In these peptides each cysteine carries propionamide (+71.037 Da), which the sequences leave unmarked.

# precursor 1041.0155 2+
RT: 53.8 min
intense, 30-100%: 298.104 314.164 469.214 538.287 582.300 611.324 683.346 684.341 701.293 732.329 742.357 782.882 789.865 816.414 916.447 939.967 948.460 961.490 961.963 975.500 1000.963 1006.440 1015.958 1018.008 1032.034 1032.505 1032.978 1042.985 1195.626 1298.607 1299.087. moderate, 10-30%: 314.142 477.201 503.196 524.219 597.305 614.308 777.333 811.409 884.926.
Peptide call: EAIVNSCVFVHQTLHQAN (85%)
PTMs: only the fixed ones
Molecular formula: C90H141N27O28S
Calculated mass: 2080.0160 Da
Mass error: +0.2 ppm
Bond coverage: 6 of 17
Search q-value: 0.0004
Protein match: Cytoplasmic dynein 1 heavy chain 1 (DYNC1H1, Q14204)
Residues: 3141-3158
Taxon: Homo sapiens
Neutral mass: 2080.016 Da
Specificity: one end was not made by the enzyme
Residues the ladder does not order: E1-S6, C7-V10, H15-N18
Peak labels: y4 at 469.214 | y5 at 582.300 | y6 at 683.346 | y7 at 811.409 | y8 at 948.460 | b6 at 614.308 | y3-H2O at 314.142 | p-NH3(2+) at 1032.505

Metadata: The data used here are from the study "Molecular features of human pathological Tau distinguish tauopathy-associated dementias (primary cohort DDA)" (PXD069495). Organism of origin: Homo sapiens. Sample conditions: material: cerebral cortex; clinical group: chronic traumatic encephalopathy; extract: sarkosyl-insoluble fraction. Proteolysis was carried out with trypsin. Run on timsTOF Pro.